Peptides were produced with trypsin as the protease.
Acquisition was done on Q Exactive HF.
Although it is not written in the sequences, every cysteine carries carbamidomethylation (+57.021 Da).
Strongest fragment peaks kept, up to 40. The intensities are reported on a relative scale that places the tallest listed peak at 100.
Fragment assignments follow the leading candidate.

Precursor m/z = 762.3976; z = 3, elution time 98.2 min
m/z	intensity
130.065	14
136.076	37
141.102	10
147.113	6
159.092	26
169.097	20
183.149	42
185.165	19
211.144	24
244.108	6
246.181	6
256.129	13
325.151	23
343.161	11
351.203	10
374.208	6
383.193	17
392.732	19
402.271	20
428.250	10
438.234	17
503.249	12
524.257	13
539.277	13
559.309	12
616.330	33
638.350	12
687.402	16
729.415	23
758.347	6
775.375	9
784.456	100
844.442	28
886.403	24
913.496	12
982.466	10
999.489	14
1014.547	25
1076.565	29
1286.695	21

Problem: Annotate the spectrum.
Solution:
ion	m/z
Imm-Y	136.076
y(1)	147.113
Imm-W	159.092
internal LP-CO	183.149
internal LP	211.144
y(2)	246.181
internal GLDG	343.161
internal PIY	374.208
internal PGLD	383.193
y(8)²⁺	392.732
y(4)	402.271
internal PIYE	503.249
y(7)	687.402
b(7)	758.347
y(8)	784.456
b(8)	886.403
y(9)	913.496
b(9)-NH3	982.466
b(9)	999.489
y(10)	1076.565
y(12)	1286.695

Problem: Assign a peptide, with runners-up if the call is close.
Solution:
  IAAWNSDQLPIYEPGLDGVVK, probability 0.99

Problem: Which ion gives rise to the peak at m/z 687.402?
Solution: Identity of m/z 687.402: y(7) - the last 7 residues (GLDGVVK), charge 1+.

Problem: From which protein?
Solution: UDP-glucose 6-dehydrogenase (KK1_022783, A0A151SZZ3), residues 39 to 59; the same sequence is also encoded elsewhere (other genes: 1).